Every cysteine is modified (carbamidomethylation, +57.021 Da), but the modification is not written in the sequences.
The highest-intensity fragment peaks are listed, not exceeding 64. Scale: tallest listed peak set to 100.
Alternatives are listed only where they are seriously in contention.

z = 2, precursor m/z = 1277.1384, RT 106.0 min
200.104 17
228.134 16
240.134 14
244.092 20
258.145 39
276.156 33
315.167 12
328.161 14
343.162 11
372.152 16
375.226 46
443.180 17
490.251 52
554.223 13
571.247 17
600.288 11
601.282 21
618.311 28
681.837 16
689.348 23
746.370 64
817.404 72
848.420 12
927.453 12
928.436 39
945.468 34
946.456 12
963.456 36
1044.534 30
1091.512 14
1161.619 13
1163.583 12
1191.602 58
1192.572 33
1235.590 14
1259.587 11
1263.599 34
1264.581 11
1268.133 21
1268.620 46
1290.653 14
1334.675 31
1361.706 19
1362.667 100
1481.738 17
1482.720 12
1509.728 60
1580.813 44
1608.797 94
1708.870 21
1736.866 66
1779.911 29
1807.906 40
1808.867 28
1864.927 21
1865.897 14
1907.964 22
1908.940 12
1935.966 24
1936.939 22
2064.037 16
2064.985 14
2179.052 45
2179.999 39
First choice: LNSFTERDQTAVFVQAGAQDVEK
Confidence in the match: 99%
Also possible: none found
Modifications: none; Elemental formula: C110H173N31O39; Calculated monoisotopic mass: 2552.2507 Da; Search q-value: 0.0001; Source protein: Cytochrome b-c1 complex subunit 1, mitochondrial (ucr-1, P98080); Protein's organism: Caenorhabditis elegans
Peak identities: 276.156 [y2+] | 375.226 [y3+] | 490.251 [y4+] | 618.311 [y5+] | 689.348 [y6+] | 746.370 [y7+] | 817.404 [y8+] | 945.468 [y9+] | 1044.534 [y10+] | 1191.602 [y11+] | 1361.706 [y13+] | 1163.583 [y21++] | 228.134 [b2+] | 315.167 [b3+] | 848.420 [b7+] | 963.456 [b8+] | 1091.512 [b9+] | 1192.572 [b10+] | 1263.599 [b11+] | 1362.667 [b12+] | 681.837 [b12++] | 1509.728 [b13+] | 1608.797 [b14+] | 1736.866 [b15+] | 1807.906 [b16+] | 1864.927 [b17+] | 1935.966 [b18+] | 2064.037 [b19+] | 2179.052 [b20+] | 258.145 [y2-H2O+] | 601.282 [y5-NH3+] | 927.453 [y9-H2O+] | 928.436 [y9-NH3+] | 1334.675 [a12+] | 1481.738 [a13+] | 1580.813 [a14+] | 1708.870 [a15+] | 1779.911 [a16+] | 1907.964 [a18+] | 1268.133 [prec-H2O++] | 1268.620 [prec-NH3++] | 200.104 [internal-QA] | 244.092 [internal-DQ] | 328.161 [internal-QAGA] | 343.162 [internal-QDV] | 372.152 [internal-GAQD]

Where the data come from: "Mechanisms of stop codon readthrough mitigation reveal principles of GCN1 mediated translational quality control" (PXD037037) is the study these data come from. Species in the dataset: Caenorhabditis elegans and Homo sapiens. Proteins were cut into peptides with trypsin. Fragmentation was carried out by HCD, with Q Exactive HF as the instrument.